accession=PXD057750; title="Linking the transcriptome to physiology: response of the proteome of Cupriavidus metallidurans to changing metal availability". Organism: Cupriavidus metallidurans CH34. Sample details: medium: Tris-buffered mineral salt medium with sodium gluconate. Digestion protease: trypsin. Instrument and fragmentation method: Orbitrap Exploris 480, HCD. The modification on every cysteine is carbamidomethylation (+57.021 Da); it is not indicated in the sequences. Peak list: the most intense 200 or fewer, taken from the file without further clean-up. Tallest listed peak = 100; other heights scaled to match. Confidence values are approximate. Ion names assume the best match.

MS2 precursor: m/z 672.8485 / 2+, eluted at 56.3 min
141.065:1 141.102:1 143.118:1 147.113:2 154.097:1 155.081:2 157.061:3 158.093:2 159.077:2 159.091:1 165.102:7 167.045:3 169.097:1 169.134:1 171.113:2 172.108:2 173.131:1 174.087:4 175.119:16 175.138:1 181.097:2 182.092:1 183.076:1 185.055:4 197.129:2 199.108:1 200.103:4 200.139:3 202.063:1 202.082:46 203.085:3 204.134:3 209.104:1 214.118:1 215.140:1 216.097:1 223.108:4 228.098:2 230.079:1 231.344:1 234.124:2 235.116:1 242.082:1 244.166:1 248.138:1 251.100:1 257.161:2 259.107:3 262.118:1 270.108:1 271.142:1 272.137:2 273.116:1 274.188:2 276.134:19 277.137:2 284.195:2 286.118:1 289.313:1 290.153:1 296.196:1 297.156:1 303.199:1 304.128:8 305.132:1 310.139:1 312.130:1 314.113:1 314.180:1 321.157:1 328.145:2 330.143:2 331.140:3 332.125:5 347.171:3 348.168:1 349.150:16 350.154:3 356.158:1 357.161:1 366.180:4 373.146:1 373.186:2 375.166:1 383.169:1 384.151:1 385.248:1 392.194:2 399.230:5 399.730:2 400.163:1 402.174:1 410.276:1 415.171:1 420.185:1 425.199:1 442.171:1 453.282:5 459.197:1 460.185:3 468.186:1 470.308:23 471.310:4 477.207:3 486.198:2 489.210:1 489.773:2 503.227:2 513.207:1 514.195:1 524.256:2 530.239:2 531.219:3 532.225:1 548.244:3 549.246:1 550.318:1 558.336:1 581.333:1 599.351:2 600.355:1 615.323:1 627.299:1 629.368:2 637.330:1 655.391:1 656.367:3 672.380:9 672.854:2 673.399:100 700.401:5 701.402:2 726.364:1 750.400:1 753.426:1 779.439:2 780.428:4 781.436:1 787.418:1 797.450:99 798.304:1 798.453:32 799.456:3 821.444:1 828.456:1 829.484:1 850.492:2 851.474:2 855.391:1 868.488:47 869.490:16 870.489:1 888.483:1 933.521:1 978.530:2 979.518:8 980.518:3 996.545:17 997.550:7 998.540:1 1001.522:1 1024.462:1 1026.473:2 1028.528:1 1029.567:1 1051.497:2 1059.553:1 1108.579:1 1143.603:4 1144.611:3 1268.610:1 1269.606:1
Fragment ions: internal AP-CO 141.102, y1-NH3+ 158.093, internal AP 169.097, internal PV-CO 169.134, internal PT-CO 171.113, internal QA-CO 172.108, a2+ 174.087, y1+ 175.119, internal PT-H2O 181.097, b2-NH3+ 185.055, internal PV 197.129, internal PT 199.108, internal QA 200.103, b2+ 202.082, b2+ isotope 203.085, internal NF-CO 234.124, internal FQ-CO 248.138, y2-NH3+ 257.161, internal NF 262.118, y2+ 274.188, internal FQ 276.134, internal FQ isotope 277.137, internal PVV 296.196, internal QAP 297.156, a3+ 321.157, b3-H2O+ 331.140, b3-NH3+ 332.125, internal FQA 347.171, b3+ 349.150, b3+ isotope 350.154, y7++ 399.230, y7++ isotope 399.730, internal PTEP 425.199, y4-NH3+ 453.282, b4-H2O+ 459.197, b4-NH3+ 460.185, y4+ 470.308, y4+ isotope 471.310, b4+ 477.207, y9-H2O++ 489.773, b5-H2O+ 530.239, b5-NH3+ 531.219, b5-NH3+ isotope 532.225, b5+ 548.244, b5+ isotope 549.246, y5-H2O+ 581.333, y5+ 599.351, y5+ isotope 600.355, y6+ 700.401, y6+ isotope 701.402, y7-H2O+ 779.439, y7-NH3+ 780.428, y7-NH3+ isotope 781.436, y7+ 797.450, y7+ isotope 798.453, y7+ 2nd isotope 799.456, y8+ 868.488, y8+ isotope 869.490, y8+ 2nd isotope 870.489, y9-H2O+ 978.530, y9-NH3+ 979.518, y9-NH3+ isotope 980.518, y9+ 996.545, y9+ isotope 997.550, y10+ 1143.603, y10+ isotope 1144.611
Leading candidate: SNFQAPTEPVVR - 99%
Formula: C59H93N17O19
Monoisotopic mass: 1343.6834 Da
Backbone bonds with an ion: 9 of 11
Protein: Translation initiation factor IF-2 (infB, Q1LLR6)
Species: Cupriavidus metallidurans
Order not shown by the fragments: S1-N2, P9-V10